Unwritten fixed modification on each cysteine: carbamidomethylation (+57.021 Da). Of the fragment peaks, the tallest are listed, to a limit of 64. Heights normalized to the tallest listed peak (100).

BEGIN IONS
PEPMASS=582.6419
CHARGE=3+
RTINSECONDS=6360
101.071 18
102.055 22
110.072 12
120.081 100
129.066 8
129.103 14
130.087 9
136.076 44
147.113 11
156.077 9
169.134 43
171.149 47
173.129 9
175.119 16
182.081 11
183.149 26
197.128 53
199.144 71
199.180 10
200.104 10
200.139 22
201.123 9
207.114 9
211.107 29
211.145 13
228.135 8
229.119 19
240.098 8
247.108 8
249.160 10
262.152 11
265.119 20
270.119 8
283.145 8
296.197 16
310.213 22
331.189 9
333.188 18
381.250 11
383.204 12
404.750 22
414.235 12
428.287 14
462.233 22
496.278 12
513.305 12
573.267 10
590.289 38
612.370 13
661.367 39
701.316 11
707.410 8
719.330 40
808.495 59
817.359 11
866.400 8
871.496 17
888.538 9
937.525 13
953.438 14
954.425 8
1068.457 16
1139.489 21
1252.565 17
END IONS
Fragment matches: 175.12 y1, 262.15 y2, 333.19 y3, 462.23 y4, 590.29 y5, 719.33 y6, 866.40 y7, 953.44 y8, 1068.46 y9, 1139.49 y10, 1252.57 y11, 199.14 b2, 573.27 y5-NH3, 701.32 y6-H2O, 171.15 a2, 296.20 internal-VVP, 310.21 internal-PVL, 381.25 internal-PVLA, 496.28 internal-PVLAD, 101.07 Imm-Q, 102.06 Imm-E, 120.08 Imm-F
Candidate sequences:
- VVVPVLADSFEQEASR [99%]
Elemental formula: C77H124N20O26
Precursor error: +2.5 ppm
Matched intensity: 45%
Cleavages seen: 12 of 15

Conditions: The protease here was trypsin. The fragments were produced by HCD.